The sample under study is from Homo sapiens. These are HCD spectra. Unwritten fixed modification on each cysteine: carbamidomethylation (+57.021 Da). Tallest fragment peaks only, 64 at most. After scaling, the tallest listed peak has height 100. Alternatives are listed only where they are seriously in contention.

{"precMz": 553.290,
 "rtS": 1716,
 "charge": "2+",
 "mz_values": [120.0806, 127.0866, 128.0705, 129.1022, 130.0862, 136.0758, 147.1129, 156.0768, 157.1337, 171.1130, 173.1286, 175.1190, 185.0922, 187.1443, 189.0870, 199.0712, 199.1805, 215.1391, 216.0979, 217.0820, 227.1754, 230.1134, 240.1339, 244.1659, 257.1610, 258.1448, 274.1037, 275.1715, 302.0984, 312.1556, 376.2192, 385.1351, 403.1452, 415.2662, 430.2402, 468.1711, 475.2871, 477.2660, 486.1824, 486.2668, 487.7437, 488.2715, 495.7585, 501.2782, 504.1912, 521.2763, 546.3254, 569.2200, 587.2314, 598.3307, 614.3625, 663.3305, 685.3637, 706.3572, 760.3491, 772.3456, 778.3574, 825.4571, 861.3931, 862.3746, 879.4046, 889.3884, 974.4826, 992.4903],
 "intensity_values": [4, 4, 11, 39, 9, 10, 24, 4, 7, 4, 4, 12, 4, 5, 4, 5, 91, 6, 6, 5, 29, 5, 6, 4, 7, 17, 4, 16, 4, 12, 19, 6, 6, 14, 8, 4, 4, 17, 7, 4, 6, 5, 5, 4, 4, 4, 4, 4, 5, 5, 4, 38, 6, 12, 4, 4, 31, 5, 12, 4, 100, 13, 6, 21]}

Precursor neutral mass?
It is 1104.565 Da, since (m/z − 1.00728) × 2 gives that value.

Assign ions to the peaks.
147.1129 is y1 +K, 275.1715 is y2 +Q, 376.2192 is y3 +T, 477.2660 is y4 +T, 663.3305 is y6 +GE, 778.3574 is y7 +N[Deamidated], 879.4046 is y8 +T, 992.4903 is y9 +L, 227.1754 is b2 +LL, 129.1022 is y1-H2O, 130.0862 is y1-NH3, 257.1610 is y2-H2O, 258.1448 is y2-NH3, 760.3491 is y7-H2O, 861.3931 is y8-H2O, 862.3746 is y8-NH3, 974.4826 is y9-H2O, 487.7437 is y9-H2O++, 199.1805 is a2, 187.1443 is int(LT-CO), 189.0870 is int(TN[Deamidated]-CO), 199.0712 is int(TN[Deamidated]-H2O), 215.1391 is int(LT), 217.0820 is int(TN[Deamidated]), 230.1134 is int(TQ), 274.1037 is int(TN[Deamidated]G), 302.0984 is int(N[Deamidated]GE), 403.1452 is int(TN[Deamidated]GE)

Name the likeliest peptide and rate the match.
LLTN[Deamidated]GETTQK
Posterior probability: 99%

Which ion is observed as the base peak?
m/z 879.4046: y8, the last 8 residues (TNGETTQK), charge 1+.

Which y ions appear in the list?
y1, y2, y3, y4, y6, y7, y8 and y9.

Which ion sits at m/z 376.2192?
m/z 376.2192 corresponds to y3, i.e. the last 3 residues (TQK), charge 1+.

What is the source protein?
Drebrin (DBN1, Q16643), residues 579 to 588.